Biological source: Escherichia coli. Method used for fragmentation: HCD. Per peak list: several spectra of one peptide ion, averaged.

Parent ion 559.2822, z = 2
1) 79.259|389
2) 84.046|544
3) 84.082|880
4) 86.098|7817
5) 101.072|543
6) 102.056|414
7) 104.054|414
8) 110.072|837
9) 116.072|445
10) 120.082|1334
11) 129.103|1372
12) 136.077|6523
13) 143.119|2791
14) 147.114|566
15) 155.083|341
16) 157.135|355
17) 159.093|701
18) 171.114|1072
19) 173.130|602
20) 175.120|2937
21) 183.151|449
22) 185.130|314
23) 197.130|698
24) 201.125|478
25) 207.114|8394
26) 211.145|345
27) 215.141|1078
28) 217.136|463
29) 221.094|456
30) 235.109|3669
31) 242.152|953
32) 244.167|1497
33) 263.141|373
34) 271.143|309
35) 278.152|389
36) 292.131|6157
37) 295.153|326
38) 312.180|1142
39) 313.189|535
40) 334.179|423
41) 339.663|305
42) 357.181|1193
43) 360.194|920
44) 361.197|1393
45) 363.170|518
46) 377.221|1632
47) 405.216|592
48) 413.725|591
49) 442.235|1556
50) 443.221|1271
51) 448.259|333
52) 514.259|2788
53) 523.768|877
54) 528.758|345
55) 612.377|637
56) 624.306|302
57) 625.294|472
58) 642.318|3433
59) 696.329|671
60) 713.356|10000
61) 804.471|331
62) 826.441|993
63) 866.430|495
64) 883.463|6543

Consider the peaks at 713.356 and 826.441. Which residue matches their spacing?
That is a gap of 113.085, so it matches leucine or isoleucine (L/I) (residue mass 113.084).

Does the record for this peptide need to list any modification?
Modifications to report: none.

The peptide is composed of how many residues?
The peptide is 10 residues long.

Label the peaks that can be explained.
* 175.120 = y1+ +R
* 312.180 = y2+ +H
* 443.221 = y3+ +M
* 514.259 = y4+ +A
* 642.318 = y5+ +Q
* 713.356 = y6+ +A
* 357.181 = y6++
* 826.441 = y7+ +I
* 413.725 = y7++
* 883.463 = y8+ +G
* 442.235 = y8++
* 523.768 = y9++ +Y
* 235.109 = b2+ +AY
* 292.131 = b3+ +G
* 405.216 = b4+ +I
* 295.153 = y2-NH3+
* 625.294 = y5-NH3+
* 696.329 = y6-NH3+
* 866.430 = y8-NH3+
* 207.114 = a2+
* 377.221 = a4+
* 143.119 = internal GI-CO
* 157.135 = internal IA-CO
* 171.114 = internal GI
* 185.130 = internal IA
* 221.094 = internal YG
* 242.152 = internal GIA
* 271.143 = internal AQA
* 313.189 = internal IAQ
* 334.179 = internal YGI
* 84.046 = imm Q-NH3
* 86.098 = imm L/I
* 101.072 = imm Q
* 104.054 = imm M
* 110.072 = imm H
* 136.077 = imm Y

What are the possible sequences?
AYGIAQAMHR, firm

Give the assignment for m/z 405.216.
For m/z 405.216, the assignment is b4+: the first 4 residues (AYGI), charge 1+.

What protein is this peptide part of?
Enoyl-[acyl-carrier-protein] reductase [NADH] FabI (fabI, P0AEK4), residues 21 to 30.